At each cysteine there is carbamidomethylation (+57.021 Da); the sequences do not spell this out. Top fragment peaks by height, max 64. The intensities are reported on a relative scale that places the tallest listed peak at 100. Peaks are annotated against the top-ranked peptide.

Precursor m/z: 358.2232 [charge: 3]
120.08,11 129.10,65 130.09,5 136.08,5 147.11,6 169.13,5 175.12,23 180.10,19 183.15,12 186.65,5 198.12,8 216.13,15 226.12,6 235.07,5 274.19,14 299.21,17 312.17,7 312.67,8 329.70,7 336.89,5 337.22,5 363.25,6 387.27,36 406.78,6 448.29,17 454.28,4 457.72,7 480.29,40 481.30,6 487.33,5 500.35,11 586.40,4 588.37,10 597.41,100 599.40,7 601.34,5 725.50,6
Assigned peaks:
175.12,y1
274.19,y2
387.27,y3
500.35,y4
597.41,y5
299.21,y5 2+
725.50,y6
363.25,y6 2+
406.78,y7 2+
480.29,y8 2+
448.29,y8-CH4SO 2+
336.89,prec-CH4SO 3+
198.12,SK-H2O internal
216.13,SK internal
235.07,M(+15.99)S internal
337.22,prec-CH4SO 3+ 13C
Best match: IM(+15.99)SKPIIVR [99%]
Theoretical neutral mass: 1071.6474 Da
Error: +0.3 ppm
Cleavages seen: 8 of 8
Protein match: Ubiquitin carboxyl-terminal hydrolase 7 (math-33, Q7JKC3)
Residues: 52-60
Species: Caenorhabditis elegans
Neutral mass: 1071.648 Da
Residues whose order the peaks leave open: none

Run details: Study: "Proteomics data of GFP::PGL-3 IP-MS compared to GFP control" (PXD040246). Species sampled: Caenorhabditis elegans. The sample: material: embryos; treatment: heat stress (26 °C); extract: GFP-Trap immunoprecipitation. The enzyme used for digestion was trypsin. Acquisition: HCD on Orbitrap Exploris 480.